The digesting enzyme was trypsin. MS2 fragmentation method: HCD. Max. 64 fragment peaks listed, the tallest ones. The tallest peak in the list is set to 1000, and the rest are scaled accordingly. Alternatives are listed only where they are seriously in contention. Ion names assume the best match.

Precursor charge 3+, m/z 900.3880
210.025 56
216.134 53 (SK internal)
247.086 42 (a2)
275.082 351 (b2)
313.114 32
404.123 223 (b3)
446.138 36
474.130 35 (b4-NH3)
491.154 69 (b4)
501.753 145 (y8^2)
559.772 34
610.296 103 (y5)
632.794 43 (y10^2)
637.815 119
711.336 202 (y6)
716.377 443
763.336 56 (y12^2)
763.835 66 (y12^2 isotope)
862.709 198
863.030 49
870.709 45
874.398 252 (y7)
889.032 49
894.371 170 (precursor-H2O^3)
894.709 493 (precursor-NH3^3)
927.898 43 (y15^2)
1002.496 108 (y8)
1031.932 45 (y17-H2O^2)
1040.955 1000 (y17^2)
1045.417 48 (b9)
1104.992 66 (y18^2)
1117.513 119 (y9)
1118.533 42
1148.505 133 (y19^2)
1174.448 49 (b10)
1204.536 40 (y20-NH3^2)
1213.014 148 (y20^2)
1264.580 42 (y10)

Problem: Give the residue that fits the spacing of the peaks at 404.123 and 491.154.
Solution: Difference 87.031, in line with serine (S) (residue mass 87.032).

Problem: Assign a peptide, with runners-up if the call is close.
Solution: NC[Carbamidomethyl]ESKPEAEETC[Carbamidomethyl]FDKYTGNTYR (confidence 0.99)